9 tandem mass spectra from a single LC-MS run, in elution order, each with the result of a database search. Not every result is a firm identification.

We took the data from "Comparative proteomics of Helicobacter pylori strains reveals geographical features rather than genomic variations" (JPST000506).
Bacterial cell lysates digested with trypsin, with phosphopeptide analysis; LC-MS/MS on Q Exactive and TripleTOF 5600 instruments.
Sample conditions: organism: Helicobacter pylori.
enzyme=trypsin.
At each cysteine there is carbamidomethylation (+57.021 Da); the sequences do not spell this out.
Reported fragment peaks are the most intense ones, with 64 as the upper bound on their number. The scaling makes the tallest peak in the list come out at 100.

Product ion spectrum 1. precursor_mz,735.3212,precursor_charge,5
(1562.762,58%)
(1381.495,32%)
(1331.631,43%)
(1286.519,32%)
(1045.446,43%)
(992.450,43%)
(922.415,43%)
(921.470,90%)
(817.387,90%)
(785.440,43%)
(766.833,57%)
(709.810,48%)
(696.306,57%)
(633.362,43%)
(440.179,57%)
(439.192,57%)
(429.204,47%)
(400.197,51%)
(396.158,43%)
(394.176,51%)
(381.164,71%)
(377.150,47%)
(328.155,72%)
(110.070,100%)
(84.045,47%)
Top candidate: NFHYTDENGNGTTINCGGSTNSDGTHSSNGTNTLK
ID confidence: 0.50
Alternative assignments: DFHYTDENGNGTTINCGGSTNSNGTHSSNGTNTLK - 0.10
The fragments do not clearly separate these candidates.
Peaks accounted for (top candidate): 84.045 -> E-H2O immonium; 110.070 -> H immonium; 381.164 -> b3-H2O; 633.362 -> y6; 817.387 -> y16^2+; 921.470 -> y9; 1331.631 -> y13

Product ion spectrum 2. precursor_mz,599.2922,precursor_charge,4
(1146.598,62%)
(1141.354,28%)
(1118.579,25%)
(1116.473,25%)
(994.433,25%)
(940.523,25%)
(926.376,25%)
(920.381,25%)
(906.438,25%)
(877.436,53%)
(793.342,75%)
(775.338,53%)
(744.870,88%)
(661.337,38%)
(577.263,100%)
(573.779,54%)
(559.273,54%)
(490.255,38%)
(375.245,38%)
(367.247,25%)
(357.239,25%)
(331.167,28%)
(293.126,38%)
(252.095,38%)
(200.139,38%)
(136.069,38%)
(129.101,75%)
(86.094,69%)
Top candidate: KDDAFESLNLDPSKQESDLDK
ID confidence: 0.90
Peaks accounted for: 86.094 -> L/I immonium; 129.101 -> y1-H2O; 331.167 -> a3; 490.255 -> y4; 559.273 -> y5-H2O; 573.779 -> y10^2+; 577.263 -> b5; 744.870 -> y13^2+; 775.338 -> b7-H2O; 793.342 -> b7; 906.438 -> b8

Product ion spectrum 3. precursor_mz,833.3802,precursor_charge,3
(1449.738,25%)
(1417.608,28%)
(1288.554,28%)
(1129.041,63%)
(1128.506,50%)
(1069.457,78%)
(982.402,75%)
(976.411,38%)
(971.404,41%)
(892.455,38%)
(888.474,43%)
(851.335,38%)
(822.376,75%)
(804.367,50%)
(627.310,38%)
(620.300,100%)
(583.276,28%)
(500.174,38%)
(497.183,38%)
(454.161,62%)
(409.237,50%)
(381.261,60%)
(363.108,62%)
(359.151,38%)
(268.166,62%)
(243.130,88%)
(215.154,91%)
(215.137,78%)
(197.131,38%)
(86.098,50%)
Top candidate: ELALLQEHFSCTSCSDEACLK
ID confidence: 0.90
Peaks accounted for: 86.098 -> L/I immonium; 215.137 -> a2; 243.130 -> b2; 409.237 -> b4-H2O; 620.300 -> y5; 804.367 -> y7-H2O; 822.376 -> y7; 851.335 -> y14^2+; 982.402 -> y8; 1128.506 -> y19^2+

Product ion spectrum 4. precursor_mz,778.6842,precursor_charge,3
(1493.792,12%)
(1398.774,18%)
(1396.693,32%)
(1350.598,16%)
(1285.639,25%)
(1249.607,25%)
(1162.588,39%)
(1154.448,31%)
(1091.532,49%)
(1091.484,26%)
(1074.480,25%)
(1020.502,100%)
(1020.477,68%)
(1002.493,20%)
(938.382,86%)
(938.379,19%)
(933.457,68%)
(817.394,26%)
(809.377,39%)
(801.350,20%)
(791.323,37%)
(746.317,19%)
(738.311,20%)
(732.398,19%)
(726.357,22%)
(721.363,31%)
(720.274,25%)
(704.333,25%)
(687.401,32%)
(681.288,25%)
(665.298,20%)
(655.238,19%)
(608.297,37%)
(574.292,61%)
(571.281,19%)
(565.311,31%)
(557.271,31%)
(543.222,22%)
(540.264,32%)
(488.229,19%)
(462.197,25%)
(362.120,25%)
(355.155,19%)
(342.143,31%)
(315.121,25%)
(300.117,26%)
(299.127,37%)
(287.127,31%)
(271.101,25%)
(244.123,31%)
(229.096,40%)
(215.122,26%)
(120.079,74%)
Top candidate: NSCATFGAEFSAASDMINNAQK
ID confidence: 0.90
Peaks accounted for: 120.079 -> F immonium; 362.120 -> b3; 557.271 -> y5-NH3; 574.292 -> y5; 720.274 -> b7-H2O; 738.311 -> b7; 791.323 -> b8-H2O; 933.457 -> y8; 938.379 -> b9; 1002.493 -> y9-H2O; 1020.477 -> y9; 1074.480 -> y10-NH3; 1091.532 -> y10; 1154.448 -> b11-H2O; 1162.588 -> y11; 1249.607 -> y12; 1396.693 -> y13

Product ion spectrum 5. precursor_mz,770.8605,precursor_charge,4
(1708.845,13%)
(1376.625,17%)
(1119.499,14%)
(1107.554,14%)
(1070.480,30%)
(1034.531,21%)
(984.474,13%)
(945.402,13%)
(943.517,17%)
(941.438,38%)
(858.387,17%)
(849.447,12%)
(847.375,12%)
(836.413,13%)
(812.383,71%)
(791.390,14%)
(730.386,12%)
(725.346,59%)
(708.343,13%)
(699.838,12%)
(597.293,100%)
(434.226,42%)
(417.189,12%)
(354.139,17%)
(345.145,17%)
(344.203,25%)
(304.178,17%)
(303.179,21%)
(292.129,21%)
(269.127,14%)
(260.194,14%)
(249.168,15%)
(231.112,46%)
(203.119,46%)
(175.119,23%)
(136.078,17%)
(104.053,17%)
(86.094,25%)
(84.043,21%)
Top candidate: MVLYQITEQNFNHSFSAEESQYMQR
ID confidence: 0.90
Peaks accounted for: 84.043 -> E-H2O immonium; 86.094 -> L/I immonium; 104.053 -> M immonium; 136.078 -> Y immonium; 175.119 -> y1; 203.119 -> a2; 231.112 -> b2; 292.129 -> internal-YQ; 303.179 -> y2; 344.203 -> b3; 345.145 -> internal-ESQ; 417.189 -> y3-NH3; 434.226 -> y3; 597.293 -> y4; 725.346 -> y5; 730.386 -> b6-H2O; 812.383 -> y6; 849.447 -> b7; 941.438 -> y7; 1070.480 -> b18^2+

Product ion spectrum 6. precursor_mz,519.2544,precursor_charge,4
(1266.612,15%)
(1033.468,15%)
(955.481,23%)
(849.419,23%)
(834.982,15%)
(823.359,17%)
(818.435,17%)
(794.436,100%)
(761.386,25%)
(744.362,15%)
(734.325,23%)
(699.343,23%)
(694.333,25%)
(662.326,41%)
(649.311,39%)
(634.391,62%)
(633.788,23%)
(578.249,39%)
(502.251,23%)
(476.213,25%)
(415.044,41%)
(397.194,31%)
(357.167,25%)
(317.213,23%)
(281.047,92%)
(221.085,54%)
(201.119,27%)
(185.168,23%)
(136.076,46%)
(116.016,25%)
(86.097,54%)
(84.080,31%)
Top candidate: LGYEDVLEAEHGVEAWEK
ID confidence: 0.90
Peaks accounted for: 84.080 -> K-NH3 immonium; 86.097 -> L/I immonium; 136.076 -> Y immonium; 578.249 -> b5; 699.343 -> y12^2+; 744.362 -> y6-NH3; 761.386 -> y6

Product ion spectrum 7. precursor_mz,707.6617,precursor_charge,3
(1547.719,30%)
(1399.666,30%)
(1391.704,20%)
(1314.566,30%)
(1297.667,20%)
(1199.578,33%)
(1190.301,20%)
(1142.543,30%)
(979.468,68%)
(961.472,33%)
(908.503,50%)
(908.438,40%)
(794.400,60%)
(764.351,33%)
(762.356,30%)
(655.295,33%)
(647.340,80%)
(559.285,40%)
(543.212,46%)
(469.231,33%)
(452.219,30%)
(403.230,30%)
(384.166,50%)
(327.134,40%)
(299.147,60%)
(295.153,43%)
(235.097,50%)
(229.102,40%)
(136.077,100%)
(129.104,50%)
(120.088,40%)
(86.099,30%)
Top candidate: YYGFLDYGYANFGDTNLK
ID confidence: 0.90
Peaks accounted for: 136.077 -> Y immonium; 327.134 -> b2; 647.340 -> y6; 794.400 -> y7; 908.438 -> y8; 961.472 -> y9-H2O; 979.468 -> y9; 1142.543 -> y10; 1199.578 -> y11

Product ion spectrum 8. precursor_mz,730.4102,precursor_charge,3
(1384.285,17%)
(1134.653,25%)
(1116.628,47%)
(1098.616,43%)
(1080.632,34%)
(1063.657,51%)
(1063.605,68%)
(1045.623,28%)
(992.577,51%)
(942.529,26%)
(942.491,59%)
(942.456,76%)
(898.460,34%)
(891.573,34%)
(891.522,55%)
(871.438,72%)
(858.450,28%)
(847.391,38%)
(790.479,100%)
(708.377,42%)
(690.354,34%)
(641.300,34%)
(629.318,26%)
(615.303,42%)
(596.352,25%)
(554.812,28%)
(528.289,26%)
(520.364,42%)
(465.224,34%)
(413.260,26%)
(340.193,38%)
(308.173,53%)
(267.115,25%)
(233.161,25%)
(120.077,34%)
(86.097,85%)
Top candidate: GHLLADTYALAATTGNVFILK
ID confidence: 0.90
Peaks accounted for: 86.097 -> L/I immonium; 308.173 -> b3; 528.289 -> b10^2+; 690.354 -> b7-H2O; 708.377 -> b7; 790.479 -> y7; 871.438 -> b8; 891.522 -> y8; 942.456 -> b9; 992.577 -> y9; 1045.623 -> y10-H2O; 1063.605 -> y10; 1116.628 -> y11-H2O; 1134.653 -> y11

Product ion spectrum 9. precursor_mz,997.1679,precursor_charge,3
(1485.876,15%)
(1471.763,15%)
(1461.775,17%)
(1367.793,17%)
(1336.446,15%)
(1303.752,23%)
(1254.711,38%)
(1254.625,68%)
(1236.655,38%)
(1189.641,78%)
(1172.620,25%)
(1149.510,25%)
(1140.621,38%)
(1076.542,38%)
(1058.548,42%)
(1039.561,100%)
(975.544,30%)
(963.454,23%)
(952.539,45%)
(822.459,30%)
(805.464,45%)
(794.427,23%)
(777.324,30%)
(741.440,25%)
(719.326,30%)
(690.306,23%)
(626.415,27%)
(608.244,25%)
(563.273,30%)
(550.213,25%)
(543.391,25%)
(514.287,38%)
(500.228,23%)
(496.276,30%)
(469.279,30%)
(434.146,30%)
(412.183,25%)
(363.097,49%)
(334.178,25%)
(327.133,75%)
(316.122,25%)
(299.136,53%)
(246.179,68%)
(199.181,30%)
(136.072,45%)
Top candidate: LLGETLGYDNIACSDIGGTSFDM[+15.9949]ALIVK
ID confidence: 0.90
Peaks accounted for: 199.181 -> a2; 246.179 -> y2; 334.178 -> internal-LGY; 363.097 -> internal-CSD; 496.276 -> b5-H2O; 514.287 -> b5; 543.391 -> y5; 805.464 -> y7; 952.539 -> y8; 1039.561 -> y9; 1076.542 -> b10; 1140.621 -> y10; 1189.641 -> b11; 1236.655 -> y12-H2O; 1254.625 -> y12